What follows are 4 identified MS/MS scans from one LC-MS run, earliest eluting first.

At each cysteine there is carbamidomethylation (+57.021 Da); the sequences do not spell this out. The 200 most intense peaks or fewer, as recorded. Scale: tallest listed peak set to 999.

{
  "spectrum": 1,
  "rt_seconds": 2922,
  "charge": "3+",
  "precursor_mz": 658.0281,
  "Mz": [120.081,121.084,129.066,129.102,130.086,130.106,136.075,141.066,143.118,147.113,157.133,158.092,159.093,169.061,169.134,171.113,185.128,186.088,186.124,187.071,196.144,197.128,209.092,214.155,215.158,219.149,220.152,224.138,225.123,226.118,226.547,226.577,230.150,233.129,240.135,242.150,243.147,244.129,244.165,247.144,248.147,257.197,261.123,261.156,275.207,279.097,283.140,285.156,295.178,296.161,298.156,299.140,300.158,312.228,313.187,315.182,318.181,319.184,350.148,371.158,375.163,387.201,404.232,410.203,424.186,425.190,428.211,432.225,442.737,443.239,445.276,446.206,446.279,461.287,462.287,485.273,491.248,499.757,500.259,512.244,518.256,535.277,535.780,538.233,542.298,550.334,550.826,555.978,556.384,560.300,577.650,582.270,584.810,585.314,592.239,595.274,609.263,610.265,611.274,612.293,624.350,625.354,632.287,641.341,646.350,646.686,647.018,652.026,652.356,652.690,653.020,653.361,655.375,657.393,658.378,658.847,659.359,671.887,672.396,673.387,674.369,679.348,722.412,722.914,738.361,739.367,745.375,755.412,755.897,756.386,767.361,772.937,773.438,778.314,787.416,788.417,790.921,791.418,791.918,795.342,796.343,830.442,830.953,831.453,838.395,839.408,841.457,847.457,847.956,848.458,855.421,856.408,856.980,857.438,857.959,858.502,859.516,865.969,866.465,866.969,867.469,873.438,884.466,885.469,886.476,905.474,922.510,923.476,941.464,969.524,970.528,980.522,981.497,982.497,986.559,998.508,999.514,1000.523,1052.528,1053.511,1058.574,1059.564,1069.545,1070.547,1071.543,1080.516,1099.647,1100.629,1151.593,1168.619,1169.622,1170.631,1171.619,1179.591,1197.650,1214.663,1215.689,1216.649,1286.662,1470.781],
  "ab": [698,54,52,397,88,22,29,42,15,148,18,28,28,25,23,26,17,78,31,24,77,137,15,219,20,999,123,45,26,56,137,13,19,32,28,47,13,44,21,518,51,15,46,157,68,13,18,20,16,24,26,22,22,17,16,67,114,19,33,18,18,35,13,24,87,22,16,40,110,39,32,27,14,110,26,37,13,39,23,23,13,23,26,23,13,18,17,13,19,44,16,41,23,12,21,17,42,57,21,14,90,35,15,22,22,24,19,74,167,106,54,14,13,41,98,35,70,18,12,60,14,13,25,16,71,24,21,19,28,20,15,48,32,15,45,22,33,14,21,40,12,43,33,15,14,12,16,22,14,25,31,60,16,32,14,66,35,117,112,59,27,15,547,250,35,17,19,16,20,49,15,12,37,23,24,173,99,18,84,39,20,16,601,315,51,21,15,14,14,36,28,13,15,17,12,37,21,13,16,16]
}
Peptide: QIADTTKDLQGKIDAINK (confident)
Monoisotopic mass: 1971.0637 Da | Intensity explained: 26% | Residues whose order the peaks leave open: G11-K12, A15-I16
What each peak is: 129.102 y1-H2O, 214.155 a2, 652.356 precursor-NH3^3, 261.156 y2, 147.113 y1, 865.969 y16^2, 866.465 y16^2 M+1, 652.690 precursor-NH3^3 M+1, 130.086 y1-NH3, 652.026 precursor-H2O^3, 858.502 y8, 673.387 y6, 856.408 b8-NH3, 866.969 y16^2 M+2, 653.020 precursor-NH3^3 M+2, 969.524 y9-NH3, 772.937 y14^2, 242.150 b2, 224.138 b2-H2O, 244.129 y2-NH3, 560.300 y5, 830.442 y15^2, 1214.663 y11, 485.273 y9-NH3^2, 790.921 b15-H2O^2, 445.276 y4, 773.438 y14^2 M+1, 855.421 b8-H2O, 755.897 b14-NH3^2, 867.469 y16^2 M+3, 225.123 b2-NH3, 848.458 b16-H2O^2 M+2, 722.412 y13^2, 296.161 b3-NH3, 986.559 y9, 410.203 b4-H2O, 512.244 b5-NH3, 641.341 b12-H2O^2, 847.457 b16-H2O^2, 130.106 y1-H2O M+1, 791.918 b15-H2O^2 M+2, 215.158 a2 M+1, 922.510 y17^2, 550.334 y10^2, 671.887 y12^2, 295.178 b3-H2O, 577.650 y16^3, 722.914 y13^2 M+1, 313.187 b3, 428.211 b4, 1099.647 y10, 873.438 b8, 970.528 y9-NH3 M+1, 653.361 precursor-NH3^3 M+3, 791.418 b15-H2O^2 M+1, 612.293 b6-H2O, 847.956 b16-H2O^2 M+1, 446.279 y4 M+1, 655.375 y6-H2O, 243.147 y2-H2O, 542.298 y5-H2O, 1197.650 y11-NH3

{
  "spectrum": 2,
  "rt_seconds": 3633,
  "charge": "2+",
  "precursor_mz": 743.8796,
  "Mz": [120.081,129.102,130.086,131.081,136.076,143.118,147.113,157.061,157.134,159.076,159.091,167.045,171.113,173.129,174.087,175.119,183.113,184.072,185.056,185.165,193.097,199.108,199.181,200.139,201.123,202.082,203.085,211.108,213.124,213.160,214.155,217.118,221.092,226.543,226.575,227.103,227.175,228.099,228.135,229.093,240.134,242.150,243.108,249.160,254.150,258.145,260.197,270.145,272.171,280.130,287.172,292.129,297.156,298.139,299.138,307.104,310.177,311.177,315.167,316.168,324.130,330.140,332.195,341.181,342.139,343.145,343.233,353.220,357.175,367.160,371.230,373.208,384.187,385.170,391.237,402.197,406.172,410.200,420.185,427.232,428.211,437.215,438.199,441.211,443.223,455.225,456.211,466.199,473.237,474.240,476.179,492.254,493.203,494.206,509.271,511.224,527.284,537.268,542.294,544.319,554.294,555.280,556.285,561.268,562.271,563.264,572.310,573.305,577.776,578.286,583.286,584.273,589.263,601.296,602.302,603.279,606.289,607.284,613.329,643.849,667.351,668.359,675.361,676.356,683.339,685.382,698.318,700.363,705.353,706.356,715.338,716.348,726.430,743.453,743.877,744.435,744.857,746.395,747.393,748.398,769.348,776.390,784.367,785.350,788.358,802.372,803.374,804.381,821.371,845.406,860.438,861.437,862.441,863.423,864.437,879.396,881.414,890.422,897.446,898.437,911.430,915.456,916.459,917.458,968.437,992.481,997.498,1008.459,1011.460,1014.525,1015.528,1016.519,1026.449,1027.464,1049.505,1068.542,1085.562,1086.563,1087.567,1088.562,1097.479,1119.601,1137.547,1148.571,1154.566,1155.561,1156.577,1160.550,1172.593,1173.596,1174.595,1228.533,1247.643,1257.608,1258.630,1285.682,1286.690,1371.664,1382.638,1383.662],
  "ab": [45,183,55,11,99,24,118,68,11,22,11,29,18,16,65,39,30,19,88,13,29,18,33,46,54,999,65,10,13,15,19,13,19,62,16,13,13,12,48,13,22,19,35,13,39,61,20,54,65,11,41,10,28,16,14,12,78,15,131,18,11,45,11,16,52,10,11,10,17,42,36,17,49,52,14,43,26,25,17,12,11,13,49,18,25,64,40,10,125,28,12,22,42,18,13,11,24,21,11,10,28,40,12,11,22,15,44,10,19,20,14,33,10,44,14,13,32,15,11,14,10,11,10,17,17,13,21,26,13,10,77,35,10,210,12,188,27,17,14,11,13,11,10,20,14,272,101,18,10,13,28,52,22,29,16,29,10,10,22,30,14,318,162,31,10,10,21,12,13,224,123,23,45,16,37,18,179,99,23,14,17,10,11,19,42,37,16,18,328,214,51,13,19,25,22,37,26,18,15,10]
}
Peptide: SNISAVLSNQYYK (confident)
Monoisotopic mass: 1485.7464 Da | Intensity explained: 68% | Residues whose order the peaks leave open: none
What each peak is: 202.082 b2, 1172.593 y10, 915.456 y7, 802.372 y6, 1014.525 b10, 1173.596 y10 M+1, 129.102 y1-H2O, 1085.562 y9, 916.459 y7 M+1, 315.167 b3, 473.237 b5, 1015.528 b10 M+1, 147.113 y1, 803.374 y6 M+1, 136.076 immonium Y, 1086.563 y9 M+1, 185.056 b2-NH3, 310.177 y2, 715.338 y5, 174.087 a2, 203.085 b2 M+1, 455.225 b5-H2O, 258.145 int SAV, 130.086 y1-NH3, 201.123 int IS, 385.170 b4-NH3, 1174.595 y10 M+2, 384.187 b4-H2O, 228.135 int NI, 200.139 int NI-CO, 330.140 int SNQ, 572.310 b6, 601.296 y4, 402.197 b4, 493.203 int SNQY, 287.172 a3, 555.280 b6-NH3, 456.211 b5-NH3, 1285.682 y11, 371.230 int ISAV, 716.348 y5 M+1, 243.108 int NQ, 584.273 y4-NH3, 917.458 y7 M+2, 183.113 int IS-H2O, 898.437 y7-NH3, 554.294 b6-H2O, 297.156 b3-H2O, 474.240 b5 M+1, 406.172 int NQY, 1286.690 y11 M+1, 700.363 y12^2, 443.223 int LSNQ, 143.118 int AV-CO, 1087.567 y9 M+2, 159.076 int SA, 240.134 int SAV-H2O, 897.446 y7-H2O, 997.498 b10-NH3, 698.318 y5-NH3, 578.286 y10-NH3^2, 785.350 y6-NH3, 184.072 b2-H2O, 1068.542 y9-NH3, 1160.550 b11-NH3, 804.381 y6 M+2, 316.168 b3 M+1, 171.113 int AV, 494.206 int SNQY M+1, 298.139 b3-NH3, 173.129 int IS-CO, 213.160 int VL, 583.286 y4-H2O, 1088.562 y9 M+3, 602.302 y4 M+1, 685.382 b7, 185.165 int VL-CO, 556.285 b6-NH3 M+1, 743.877 precursor^2, 131.081 int SA-CO, 668.359 b7-NH3, 784.367 y6-H2O, 292.129 int QY

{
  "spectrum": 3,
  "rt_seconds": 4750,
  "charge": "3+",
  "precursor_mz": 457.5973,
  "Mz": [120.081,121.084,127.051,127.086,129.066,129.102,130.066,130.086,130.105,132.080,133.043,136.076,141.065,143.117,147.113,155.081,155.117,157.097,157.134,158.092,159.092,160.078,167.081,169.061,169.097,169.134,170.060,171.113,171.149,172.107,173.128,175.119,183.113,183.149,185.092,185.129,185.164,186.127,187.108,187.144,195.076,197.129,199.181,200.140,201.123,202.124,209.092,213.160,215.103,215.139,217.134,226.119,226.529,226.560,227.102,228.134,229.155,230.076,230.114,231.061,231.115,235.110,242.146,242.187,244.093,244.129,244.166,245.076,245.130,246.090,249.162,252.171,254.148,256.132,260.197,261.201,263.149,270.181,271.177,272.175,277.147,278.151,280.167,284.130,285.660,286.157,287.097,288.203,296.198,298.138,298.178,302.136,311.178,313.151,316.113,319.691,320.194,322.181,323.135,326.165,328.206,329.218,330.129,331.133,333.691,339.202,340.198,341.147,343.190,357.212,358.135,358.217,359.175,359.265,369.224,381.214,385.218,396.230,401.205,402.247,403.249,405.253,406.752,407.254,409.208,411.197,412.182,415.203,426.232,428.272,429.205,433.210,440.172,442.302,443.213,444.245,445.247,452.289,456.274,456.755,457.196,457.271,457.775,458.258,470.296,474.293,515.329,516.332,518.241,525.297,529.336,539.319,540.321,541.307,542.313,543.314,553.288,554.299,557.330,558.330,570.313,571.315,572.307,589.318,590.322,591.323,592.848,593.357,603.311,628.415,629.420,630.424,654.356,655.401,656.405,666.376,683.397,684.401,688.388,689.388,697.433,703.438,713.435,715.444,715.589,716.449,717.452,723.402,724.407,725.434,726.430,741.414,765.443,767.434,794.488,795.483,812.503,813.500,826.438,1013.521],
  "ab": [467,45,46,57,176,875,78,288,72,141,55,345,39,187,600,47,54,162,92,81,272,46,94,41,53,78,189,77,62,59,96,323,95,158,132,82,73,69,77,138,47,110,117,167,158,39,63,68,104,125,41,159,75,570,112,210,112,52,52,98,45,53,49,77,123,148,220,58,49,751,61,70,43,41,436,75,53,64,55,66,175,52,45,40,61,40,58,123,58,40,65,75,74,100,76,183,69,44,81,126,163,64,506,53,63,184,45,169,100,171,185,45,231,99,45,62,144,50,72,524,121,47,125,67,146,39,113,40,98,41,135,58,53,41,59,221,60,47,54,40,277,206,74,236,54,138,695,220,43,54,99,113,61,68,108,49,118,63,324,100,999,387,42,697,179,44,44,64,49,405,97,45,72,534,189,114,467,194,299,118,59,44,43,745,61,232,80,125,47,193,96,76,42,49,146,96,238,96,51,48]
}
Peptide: WRLNIVDDVLK (confident)
Monoisotopic mass: 1369.7718 Da | Intensity explained: 31% | Residues whose order the peaks leave open: L3-N4
What each peak is: 570.313 b4, 129.102 y1-H2O, 589.318 y5, 147.113 y1, 655.401 a5, 330.129 int VDD, 683.397 b5, 260.197 y2, 571.315 b4 M+1, 688.388 y6, 130.086 y1-NH3, 159.092 immonium W, 684.401 b5 M+1, 656.405 a5 M+1, 590.322 y5 M+1, 277.147 b4-NH3^2, 474.293 y4, 326.165 b2-NH3, 553.288 b4-NH3, 689.388 y6 M+1, 666.376 b5-NH3, 343.190 b2, 359.265 y3, 242.187 y2-H2O, 261.201 y2 M+1, 130.105 y1-H2O M+1, 333.691 b5-NH3^2, 285.660 b4^2, 443.213 int IVDD, 331.133 int VDD M+1, 591.323 y5 M+2, 592.848 y10^2, 765.443 b6-NH3, 428.272 a3, 286.157 y5-H2O^2

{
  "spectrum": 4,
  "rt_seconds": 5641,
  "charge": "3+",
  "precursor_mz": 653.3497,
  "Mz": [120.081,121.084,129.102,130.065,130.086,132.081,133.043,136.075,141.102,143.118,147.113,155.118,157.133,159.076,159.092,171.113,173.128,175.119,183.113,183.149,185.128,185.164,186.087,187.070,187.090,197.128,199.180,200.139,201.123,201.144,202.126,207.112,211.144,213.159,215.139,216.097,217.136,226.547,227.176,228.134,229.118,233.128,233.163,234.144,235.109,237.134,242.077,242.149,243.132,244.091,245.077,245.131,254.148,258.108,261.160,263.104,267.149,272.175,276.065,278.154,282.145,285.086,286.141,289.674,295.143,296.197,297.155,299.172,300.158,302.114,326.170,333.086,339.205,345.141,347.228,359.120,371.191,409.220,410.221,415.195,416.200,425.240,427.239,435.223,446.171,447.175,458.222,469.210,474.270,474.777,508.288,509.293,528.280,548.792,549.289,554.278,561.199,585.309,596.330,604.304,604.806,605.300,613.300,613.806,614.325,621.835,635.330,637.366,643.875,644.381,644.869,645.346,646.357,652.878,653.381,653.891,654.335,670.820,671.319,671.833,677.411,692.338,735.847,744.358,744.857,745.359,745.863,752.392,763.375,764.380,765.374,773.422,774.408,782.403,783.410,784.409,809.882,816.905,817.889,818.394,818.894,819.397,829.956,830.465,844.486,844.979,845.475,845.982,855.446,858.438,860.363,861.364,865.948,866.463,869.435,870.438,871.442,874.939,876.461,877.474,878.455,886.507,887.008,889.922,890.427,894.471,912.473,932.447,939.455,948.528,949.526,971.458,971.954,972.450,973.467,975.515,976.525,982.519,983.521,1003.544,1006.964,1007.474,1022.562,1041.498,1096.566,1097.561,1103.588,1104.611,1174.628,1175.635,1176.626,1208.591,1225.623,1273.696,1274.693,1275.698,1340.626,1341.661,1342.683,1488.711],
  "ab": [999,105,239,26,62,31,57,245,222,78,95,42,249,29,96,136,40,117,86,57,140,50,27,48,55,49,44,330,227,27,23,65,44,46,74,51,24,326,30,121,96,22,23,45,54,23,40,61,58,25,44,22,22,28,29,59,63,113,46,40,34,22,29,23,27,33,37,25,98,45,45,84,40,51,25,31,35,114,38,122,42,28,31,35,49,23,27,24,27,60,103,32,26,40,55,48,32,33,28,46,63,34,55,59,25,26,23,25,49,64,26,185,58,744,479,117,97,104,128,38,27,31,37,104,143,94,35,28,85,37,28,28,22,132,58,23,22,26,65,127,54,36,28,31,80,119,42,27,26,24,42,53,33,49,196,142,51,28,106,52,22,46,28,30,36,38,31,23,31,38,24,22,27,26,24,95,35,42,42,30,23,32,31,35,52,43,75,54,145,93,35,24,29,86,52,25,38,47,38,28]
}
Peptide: NLSAGEIVAQVIAMEKER (fairly confident)
Monoisotopic mass: 1957.0303 Da | Intensity explained: 10% | Residues whose order the peaks leave open: N1-L2, S3-I7, M14-E17
What each peak is: 200.139 a2, 1174.628 y10, 228.134 b2, 175.119 y1, 876.461 y7, 1175.635 y10 M+1, 1273.696 y11, 763.375 y6, 1103.588 y9, 1274.693 y11 M+1, 983.521 b10, 764.380 y6 M+1, 297.155 b3-H2O, 865.948 y16^2, 692.338 y5, 201.144 a2 M+1, 1275.698 y11 M+2

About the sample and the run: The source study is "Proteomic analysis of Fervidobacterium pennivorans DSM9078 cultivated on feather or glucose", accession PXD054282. The sample was prepared from Fervidobacterium pennivorans DSM 9078. Sample details: strain: DSM 9078; genome: CP003260. Proteins were cut into peptides with trypsin. The experiment used Orbitrap Exploris 480 as its mass spectrometer.